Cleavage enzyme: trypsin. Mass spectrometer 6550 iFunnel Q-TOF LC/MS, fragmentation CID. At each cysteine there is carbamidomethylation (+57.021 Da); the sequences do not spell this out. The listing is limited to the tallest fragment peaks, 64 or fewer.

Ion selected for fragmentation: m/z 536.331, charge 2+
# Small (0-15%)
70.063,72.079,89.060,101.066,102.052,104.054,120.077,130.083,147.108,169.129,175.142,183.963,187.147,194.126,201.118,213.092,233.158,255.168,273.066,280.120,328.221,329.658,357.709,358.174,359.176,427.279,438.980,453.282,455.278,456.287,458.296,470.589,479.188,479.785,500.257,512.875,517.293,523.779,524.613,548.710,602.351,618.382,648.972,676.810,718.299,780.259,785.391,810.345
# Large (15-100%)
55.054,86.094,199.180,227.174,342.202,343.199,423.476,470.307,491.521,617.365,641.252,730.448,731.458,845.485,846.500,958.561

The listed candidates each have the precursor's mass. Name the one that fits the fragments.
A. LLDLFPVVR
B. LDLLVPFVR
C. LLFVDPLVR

A
A count of matched b and y ions gives 10 for A, 6 for B and 4 for C.

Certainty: very strong, 99%
Assigned peaks: immonium P = 70.063 | immonium V = 72.079 | immonium L/I = 86.094 | immonium F = 120.077 | a2 = 199.180 | b2 = 227.174 | b3 = 342.202 | y4-NH3 = 453.282 | b4 = 455.278 | y4 = 470.307 | y8++ = 479.785 | b5 = 602.351 | y5 = 617.365 | y6 = 730.448 | y7 = 845.485 | y8 = 958.561